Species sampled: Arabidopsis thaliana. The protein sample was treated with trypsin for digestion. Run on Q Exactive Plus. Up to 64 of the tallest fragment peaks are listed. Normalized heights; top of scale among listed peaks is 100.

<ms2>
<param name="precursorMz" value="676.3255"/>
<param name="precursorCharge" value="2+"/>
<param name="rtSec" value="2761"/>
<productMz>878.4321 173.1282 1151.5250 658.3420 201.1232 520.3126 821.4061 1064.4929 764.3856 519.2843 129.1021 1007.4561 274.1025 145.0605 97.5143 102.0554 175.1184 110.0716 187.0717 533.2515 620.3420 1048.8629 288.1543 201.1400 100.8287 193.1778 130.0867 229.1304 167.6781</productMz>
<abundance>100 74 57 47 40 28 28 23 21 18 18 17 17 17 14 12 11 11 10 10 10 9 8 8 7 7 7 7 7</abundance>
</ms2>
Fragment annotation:
| m/z | ion |
|---|---|
| 175.1184 | y(1) |
| 519.2843 | y(5) |
| 620.3420 | y(6) |
| 764.3856 | y(8) |
| 821.4061 | y(9) |
| 878.4321 | y(10) |
| 1007.4561 | y(11) |
| 1064.4929 | y(12) |
| 1151.5250 | y(13) |
| 201.1232 | b(2) |
| 288.1543 | b(3) |
| 173.1282 | a(2) |
| 145.0605 | int SG |
| 187.0717 | int GE |
| 274.1025 | int SGE |
| 102.0554 | Imm-E |
Interpretation: SLSGEGGSGTGSLSR
Probability correct: 99%
Chemical formula: C52H90N18O24
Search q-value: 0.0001